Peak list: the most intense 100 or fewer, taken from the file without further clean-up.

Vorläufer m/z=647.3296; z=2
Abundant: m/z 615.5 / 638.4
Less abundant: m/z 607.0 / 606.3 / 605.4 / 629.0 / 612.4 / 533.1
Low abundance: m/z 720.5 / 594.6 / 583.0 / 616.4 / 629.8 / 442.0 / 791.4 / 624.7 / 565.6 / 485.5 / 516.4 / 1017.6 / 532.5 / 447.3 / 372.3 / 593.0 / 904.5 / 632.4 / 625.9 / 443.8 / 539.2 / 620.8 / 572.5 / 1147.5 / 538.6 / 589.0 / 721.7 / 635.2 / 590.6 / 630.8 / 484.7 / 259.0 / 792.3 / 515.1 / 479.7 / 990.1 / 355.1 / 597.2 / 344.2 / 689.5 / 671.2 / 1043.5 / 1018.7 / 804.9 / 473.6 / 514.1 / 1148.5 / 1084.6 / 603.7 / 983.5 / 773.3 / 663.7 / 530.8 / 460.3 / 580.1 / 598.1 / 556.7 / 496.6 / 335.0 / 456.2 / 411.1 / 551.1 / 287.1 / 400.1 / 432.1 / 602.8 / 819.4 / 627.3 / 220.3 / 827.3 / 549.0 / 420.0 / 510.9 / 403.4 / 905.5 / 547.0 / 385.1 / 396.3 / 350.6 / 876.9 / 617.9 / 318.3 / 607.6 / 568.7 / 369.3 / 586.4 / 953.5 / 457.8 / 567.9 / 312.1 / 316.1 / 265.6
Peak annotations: y4 at 447.3, y6 at 605.4, y7 at 720.5, y8 at 791.4, y9 at 904.5, y10 at 1017.6, y11^2+ at 583.0, b3-H2O at 372.3, p-H2O^2+ at 638.4, y7 M+1 at 721.7, y8 M+1 at 792.3, y9 M+1 at 905.5, y10 M+1 at 1018.7
Candidate: EM(ox)ILADSASGRK
Confidence: high, 99%
Close rivals: none in contention
PTMs: oxidation on M2; Formula: C52H92N16O20S; Share of listed intensity explained: 27%; Bonds covered: 7 of 11; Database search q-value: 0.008; Source protein: Pyruvate, phosphate dikinase (Tb11.02.4150, Q385E1); Protein's organism: Trypanosoma brucei; Residues whose order the peaks leave open: S7-A8, S9-K12

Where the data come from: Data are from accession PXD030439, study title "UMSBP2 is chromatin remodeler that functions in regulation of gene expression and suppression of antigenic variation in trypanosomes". The sample was obtained from Trypanosoma brucei. The sample: material: cell lysate; treatment: affinity pull-down with TbUMSBP2 bait; extract: high-salt eluate, SDS-PAGE gel band, tryptic digest. The protease here was trypsin. The measurements used LTQ Orbitrap as the mass spectrometer and CID for fragmentation. Fragments were measured at unit resolution, so match them within 0.5 m/z.